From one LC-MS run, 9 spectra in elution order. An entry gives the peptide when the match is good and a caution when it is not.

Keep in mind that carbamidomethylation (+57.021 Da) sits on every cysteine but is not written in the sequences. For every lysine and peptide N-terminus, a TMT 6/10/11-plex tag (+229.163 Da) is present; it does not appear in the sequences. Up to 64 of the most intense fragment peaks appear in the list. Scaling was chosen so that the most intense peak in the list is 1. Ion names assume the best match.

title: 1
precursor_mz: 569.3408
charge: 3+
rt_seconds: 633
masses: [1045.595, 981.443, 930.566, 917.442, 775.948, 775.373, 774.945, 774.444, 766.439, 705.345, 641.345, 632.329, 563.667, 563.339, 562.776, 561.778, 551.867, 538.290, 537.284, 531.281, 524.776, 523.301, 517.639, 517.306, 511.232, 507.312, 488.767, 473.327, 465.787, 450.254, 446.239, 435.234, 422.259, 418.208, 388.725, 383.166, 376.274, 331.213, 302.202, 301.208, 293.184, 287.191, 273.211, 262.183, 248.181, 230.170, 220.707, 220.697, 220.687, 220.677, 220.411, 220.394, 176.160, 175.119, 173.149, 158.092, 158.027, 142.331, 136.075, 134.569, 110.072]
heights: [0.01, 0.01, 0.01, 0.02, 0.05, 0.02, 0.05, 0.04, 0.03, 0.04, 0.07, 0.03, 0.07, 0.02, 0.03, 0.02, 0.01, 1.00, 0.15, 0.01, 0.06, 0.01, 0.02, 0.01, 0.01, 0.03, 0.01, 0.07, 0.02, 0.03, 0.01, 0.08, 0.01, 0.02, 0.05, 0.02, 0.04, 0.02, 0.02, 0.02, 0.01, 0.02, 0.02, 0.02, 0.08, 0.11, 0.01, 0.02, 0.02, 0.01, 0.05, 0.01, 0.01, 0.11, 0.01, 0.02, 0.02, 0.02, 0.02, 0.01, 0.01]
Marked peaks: y1 (175.119), y3++ (331.213), y4++ (388.725), y5++ (446.239), b4 (930.566), b4++ (465.787), b5 (1045.595), b5++ (523.301), b7++ (766.439), y1-NH3 (158.092), parent-H2O+++ (563.339), parent-NH3+++ (563.667), cleaved tag (230.170)
Possible peptides:
#1 KVEDDKER - 0.50
Precursor neutral mass: 1705.001 Da

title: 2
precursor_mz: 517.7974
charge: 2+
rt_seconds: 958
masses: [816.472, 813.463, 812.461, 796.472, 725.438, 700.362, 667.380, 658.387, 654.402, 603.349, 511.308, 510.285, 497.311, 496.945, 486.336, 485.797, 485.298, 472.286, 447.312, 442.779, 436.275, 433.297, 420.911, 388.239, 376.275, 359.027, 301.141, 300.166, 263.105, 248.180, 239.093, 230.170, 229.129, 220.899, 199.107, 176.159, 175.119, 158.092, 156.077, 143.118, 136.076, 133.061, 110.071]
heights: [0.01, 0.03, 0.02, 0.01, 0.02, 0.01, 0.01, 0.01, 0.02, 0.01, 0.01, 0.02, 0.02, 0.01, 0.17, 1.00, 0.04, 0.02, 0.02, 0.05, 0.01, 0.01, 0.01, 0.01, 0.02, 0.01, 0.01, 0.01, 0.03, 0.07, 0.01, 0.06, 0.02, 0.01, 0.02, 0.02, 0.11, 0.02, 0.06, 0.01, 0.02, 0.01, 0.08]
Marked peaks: y1 (175.119), y6 (658.387), y1-NH3 (158.092), y2-NH3 (229.129), y3-NH3 (300.166), b4-CH4SO (654.402), b5-CH4SO (725.438), b6-CH4SO (796.472), parent-CH4SO++ (485.797), cleaved tag (230.170)
Possible peptides:
#1 M[Oxidation]EIVAAR - 0.60
Precursor neutral mass: 1033.580 Da

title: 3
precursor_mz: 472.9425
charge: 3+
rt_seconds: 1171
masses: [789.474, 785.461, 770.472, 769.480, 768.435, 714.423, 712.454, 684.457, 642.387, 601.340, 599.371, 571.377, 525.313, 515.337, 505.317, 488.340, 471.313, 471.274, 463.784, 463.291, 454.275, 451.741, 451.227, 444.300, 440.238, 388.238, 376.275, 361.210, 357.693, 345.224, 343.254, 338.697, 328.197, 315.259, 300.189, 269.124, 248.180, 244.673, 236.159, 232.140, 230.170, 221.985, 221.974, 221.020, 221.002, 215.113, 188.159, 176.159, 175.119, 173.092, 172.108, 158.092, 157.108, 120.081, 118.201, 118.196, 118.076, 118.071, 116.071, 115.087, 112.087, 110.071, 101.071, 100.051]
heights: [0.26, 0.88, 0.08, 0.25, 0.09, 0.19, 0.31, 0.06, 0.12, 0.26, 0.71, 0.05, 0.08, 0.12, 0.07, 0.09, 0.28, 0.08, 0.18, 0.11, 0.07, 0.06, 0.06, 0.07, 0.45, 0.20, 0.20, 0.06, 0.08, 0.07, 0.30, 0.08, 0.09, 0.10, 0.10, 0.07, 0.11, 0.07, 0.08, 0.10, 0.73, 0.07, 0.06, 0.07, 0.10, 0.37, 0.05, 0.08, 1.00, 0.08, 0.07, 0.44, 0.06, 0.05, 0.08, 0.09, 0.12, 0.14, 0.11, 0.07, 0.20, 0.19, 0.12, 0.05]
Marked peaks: -
Possible peptides: no reliable match
Precursor neutral mass: 1415.806 Da

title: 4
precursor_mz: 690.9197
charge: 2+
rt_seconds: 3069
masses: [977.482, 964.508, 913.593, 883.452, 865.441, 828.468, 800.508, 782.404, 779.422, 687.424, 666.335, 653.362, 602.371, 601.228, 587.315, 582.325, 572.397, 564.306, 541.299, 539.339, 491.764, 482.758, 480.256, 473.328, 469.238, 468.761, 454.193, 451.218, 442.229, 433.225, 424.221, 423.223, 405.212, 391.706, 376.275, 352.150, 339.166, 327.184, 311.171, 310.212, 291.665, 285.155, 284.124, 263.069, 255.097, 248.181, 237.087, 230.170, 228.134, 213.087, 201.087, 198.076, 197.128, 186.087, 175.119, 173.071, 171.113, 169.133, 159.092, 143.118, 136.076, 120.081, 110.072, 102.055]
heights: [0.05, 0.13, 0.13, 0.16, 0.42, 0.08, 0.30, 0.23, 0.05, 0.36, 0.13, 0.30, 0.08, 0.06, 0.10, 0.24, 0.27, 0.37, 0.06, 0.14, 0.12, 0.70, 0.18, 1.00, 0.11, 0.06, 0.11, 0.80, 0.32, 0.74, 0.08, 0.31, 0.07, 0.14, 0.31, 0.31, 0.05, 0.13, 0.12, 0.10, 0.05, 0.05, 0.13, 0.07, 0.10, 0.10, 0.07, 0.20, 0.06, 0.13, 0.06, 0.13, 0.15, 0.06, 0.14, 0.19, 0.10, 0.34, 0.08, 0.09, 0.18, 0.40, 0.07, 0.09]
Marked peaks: -
Possible peptides: no peptide assigned
Precursor neutral mass: 1379.825 Da

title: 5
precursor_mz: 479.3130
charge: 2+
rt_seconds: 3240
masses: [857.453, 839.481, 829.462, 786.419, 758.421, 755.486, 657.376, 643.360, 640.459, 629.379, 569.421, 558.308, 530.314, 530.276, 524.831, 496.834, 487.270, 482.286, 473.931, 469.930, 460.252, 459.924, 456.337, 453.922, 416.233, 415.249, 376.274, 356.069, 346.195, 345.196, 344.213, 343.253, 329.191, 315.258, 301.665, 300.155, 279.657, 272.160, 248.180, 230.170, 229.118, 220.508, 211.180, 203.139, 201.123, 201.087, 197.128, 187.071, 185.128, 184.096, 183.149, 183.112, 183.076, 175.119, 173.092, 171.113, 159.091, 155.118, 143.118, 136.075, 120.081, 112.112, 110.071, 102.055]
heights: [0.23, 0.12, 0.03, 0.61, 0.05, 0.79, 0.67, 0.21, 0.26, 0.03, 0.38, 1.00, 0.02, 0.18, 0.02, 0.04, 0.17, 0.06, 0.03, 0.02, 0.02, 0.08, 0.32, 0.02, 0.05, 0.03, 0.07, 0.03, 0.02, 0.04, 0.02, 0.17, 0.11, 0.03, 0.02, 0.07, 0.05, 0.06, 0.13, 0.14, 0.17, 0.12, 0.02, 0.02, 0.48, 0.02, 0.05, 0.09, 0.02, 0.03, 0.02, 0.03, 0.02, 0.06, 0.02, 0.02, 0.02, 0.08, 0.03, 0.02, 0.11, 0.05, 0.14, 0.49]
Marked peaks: y2 (203.139), b1 (343.253), b2 (456.337), b3 (569.421), b4 (640.459), b5 (755.486), y2-H2O (185.128), y3-H2O (300.155), a1 (315.258), cleaved tag (230.170)
Possible peptides:
#1 LILADIA - 0.45
Precursor neutral mass: 956.611 Da

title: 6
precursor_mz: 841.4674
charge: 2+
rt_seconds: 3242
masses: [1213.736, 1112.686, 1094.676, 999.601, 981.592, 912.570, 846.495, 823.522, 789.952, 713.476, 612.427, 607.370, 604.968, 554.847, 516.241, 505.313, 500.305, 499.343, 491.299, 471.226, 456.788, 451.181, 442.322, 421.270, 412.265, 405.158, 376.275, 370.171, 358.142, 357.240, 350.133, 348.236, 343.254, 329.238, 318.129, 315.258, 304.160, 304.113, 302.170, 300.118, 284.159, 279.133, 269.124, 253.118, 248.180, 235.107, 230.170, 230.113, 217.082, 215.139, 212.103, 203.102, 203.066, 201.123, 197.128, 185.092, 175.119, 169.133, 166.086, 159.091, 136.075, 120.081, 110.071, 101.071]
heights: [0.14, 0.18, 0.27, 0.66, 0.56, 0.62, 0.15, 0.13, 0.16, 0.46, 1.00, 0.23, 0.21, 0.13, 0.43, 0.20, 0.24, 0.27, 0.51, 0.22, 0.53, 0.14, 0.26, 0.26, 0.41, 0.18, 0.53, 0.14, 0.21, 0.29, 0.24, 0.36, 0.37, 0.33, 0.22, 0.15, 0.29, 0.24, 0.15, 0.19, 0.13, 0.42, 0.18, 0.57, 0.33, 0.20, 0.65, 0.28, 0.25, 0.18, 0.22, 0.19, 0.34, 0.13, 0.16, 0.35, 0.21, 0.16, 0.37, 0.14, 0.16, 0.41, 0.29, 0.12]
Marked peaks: -
Possible peptides: no reliable match
Precursor neutral mass: 1680.920 Da

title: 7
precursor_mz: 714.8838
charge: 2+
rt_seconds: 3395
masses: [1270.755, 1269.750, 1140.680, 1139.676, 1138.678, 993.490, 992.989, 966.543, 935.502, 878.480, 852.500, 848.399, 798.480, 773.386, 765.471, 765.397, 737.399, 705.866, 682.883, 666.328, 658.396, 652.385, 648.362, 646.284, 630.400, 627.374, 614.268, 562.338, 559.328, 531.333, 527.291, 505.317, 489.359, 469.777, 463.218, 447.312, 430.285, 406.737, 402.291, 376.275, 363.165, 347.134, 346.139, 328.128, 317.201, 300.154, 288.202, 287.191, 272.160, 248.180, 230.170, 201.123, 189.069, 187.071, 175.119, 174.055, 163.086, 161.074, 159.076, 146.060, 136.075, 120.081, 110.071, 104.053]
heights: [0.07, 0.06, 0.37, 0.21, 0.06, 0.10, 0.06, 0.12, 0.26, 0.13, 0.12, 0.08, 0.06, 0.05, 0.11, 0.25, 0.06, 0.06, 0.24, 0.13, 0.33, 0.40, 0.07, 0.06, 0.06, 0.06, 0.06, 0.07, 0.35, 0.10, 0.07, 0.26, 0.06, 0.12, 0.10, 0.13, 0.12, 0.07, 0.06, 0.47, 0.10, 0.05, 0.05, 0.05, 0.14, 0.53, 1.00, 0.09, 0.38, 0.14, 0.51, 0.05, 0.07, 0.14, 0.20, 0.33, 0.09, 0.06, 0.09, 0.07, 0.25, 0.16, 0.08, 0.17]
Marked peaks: -
Possible peptides: no confident match
Precursor neutral mass: 1427.753 Da

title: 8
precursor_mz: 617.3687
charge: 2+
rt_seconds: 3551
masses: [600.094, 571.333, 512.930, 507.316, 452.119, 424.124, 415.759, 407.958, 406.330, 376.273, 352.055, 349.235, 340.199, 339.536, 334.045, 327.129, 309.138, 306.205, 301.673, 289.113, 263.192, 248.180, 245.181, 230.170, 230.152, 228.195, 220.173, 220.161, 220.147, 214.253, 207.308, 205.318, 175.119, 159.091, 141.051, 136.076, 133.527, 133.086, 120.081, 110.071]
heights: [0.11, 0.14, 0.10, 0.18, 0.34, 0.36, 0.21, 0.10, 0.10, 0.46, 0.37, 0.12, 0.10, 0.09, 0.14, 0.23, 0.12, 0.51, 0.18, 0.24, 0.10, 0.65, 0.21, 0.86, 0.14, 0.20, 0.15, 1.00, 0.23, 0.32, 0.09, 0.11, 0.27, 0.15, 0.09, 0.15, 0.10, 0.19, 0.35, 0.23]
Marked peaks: -
Possible peptides: unknown
Precursor neutral mass: 1232.723 Da

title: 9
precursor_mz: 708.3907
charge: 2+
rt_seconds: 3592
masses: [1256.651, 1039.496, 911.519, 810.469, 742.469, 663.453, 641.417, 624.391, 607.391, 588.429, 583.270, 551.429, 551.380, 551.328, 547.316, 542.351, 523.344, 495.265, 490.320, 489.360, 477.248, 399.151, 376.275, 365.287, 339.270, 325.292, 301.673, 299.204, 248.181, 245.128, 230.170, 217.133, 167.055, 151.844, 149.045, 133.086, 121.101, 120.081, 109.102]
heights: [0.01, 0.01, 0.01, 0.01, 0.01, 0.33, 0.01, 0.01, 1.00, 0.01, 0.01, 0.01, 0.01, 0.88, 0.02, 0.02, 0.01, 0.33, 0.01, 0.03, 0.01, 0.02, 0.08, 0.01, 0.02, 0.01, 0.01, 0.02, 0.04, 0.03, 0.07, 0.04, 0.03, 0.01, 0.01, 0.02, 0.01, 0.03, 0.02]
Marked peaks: -
Possible peptides: unidentified
Precursor neutral mass: 1414.767 Da

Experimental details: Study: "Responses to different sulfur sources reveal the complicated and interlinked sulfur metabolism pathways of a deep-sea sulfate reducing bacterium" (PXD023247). Material from Oceanidesulfovibrio marinus was analysed. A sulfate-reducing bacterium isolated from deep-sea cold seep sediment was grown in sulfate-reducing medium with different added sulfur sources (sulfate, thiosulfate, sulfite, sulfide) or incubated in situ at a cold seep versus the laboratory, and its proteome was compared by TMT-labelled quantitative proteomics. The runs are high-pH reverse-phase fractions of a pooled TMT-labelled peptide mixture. Sample conditions: run type: fraction series; strain: CS1; material: cells. Protease for the digest: trypsin. MS2 spectra: HCD, acquired on Q Exactive Plus.